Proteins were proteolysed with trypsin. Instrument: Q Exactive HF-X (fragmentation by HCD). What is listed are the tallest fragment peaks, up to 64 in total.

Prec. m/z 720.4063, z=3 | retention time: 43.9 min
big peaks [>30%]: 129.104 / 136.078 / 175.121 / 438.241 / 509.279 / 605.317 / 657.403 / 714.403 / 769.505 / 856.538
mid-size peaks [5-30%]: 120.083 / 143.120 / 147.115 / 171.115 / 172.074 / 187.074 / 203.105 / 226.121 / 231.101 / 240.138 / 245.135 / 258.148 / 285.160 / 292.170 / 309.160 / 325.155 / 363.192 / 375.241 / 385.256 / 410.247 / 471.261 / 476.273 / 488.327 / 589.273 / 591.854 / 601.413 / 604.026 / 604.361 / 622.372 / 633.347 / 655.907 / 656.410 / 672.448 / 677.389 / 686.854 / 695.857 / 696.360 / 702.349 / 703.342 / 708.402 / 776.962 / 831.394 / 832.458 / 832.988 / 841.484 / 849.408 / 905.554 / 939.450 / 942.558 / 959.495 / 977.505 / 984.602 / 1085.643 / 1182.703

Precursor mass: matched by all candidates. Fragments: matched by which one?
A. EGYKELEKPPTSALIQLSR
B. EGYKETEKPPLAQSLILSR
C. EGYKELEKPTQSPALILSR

Option C.

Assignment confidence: 99%
Fragment matches: 175.121 [y1 +R], 375.241 [y3 +LS], 488.327 [y4 +I], 601.413 [y5 +L], 672.448 [y6 +A], 769.505 [y7 +P], 385.256 [y7++], 856.538 [y8 +S], 984.602 [y9 +Q], 1085.643 [y10 +T], 1182.703 [y11 +P], 591.854 [y11++], 655.907 [y12++ +K], 776.962 [y14++ +LE], 841.484 [y15++ +E], 604.026 [y16+++ +K], 677.389 [y18+++ +GY], 187.074 [b2 +EG], 849.408 [b7], 977.505 [b8 +K], 695.857 [b12++], 589.273 [b5-H2O], 702.349 [b6-H2O], 703.342 [b6-NH3], 831.394 [b7-H2O], 959.495 [b8-H2O], 686.854 [b12-H2O++], 714.403 [precursor-H2O+++], 240.138 [internal-KE-H2O], 258.148 [internal-KE], 292.170 [internal-YK], 136.078 [Y immonium], 604.361 [y16+++ isotope], 656.410 [y12++ isotope], 696.360 [b12++ isotope]